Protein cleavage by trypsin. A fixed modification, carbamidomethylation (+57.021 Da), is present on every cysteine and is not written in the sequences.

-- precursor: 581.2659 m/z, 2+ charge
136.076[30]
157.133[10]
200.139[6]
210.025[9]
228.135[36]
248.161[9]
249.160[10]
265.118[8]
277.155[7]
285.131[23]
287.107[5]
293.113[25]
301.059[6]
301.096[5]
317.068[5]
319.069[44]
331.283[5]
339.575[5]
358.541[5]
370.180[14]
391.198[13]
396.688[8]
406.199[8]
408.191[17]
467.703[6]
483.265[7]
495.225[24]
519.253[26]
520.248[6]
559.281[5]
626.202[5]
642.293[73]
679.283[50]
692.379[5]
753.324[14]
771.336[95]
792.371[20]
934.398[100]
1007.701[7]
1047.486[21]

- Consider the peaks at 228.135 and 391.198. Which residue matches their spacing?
  Observed 163.063, residue mass 163.063, matched to tyrosine (Y).

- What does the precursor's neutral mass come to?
  That works out to 1160.517 Da: (m/z − 1.00728) × 2.

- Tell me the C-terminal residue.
  The residue is lysine (K).

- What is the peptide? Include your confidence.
  (+43.01)-ALYEFSCTK
Match probability: 0.90
Not ruled out: nothing close

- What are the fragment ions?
  * 136.076 = immonium Y
* 200.139 = a2
* 228.135 = b2
* 248.161 = y2
* 249.160 = internal LY-CO
* 265.118 = internal YE-CO
* 277.155 = internal LY
* 293.113 = internal YE
* 391.198 = b3
* 406.199 = internal LYE
* 408.191 = y3
* 467.703 = y7++
* 495.225 = y4
* 642.293 = y5
* 753.324 = y6-H2O
* 771.336 = y6
* 934.398 = y7
* 1047.486 = y8

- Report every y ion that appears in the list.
  y2, y3, y4, y5, y6, y7 and y8.